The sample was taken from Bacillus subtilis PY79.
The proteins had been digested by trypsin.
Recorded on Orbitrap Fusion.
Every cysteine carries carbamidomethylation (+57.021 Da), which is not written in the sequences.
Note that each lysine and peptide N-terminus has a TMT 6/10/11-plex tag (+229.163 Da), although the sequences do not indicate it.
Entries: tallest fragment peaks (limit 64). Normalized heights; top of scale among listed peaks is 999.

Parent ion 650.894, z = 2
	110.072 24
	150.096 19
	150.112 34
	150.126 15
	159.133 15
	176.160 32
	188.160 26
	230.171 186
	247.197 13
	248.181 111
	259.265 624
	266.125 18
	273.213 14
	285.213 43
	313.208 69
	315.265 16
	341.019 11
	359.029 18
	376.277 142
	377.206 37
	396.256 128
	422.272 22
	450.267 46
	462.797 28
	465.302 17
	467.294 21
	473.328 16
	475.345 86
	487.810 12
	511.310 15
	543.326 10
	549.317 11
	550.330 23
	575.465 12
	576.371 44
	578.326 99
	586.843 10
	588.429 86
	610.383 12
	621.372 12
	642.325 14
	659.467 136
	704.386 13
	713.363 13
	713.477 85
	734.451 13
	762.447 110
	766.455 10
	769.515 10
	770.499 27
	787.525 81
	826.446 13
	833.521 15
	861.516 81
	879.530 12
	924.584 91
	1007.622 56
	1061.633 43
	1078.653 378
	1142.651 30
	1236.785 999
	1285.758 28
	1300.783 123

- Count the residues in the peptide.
  Number of residues: 7.

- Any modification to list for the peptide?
  Yes, modified as follows: oxidation on M1.

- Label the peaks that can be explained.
  110.072 imm. H; 230.171 intact tag; 376.277 y1; 377.206 b1; 450.267 b2-CH4SO; 462.797 y6(2+); 475.345 y2; 578.326 b3-CH4SO; 588.429 y3; 642.325 b3; 659.467 y4; 713.363 b4; 762.447 b5-CH4SO; 770.499 y5-NH3; 787.525 y5; 826.446 b5; 861.516 b6-CH4SO; 924.584 y6; 1300.783 p

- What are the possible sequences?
  M(ox)HQALVK (confidence 0.99)

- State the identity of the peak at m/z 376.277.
  That's y1 at m/z 376.277, in other words the last residue (K), charge 1+.

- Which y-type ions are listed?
  y1, y2, y3, y4, y5 and y6.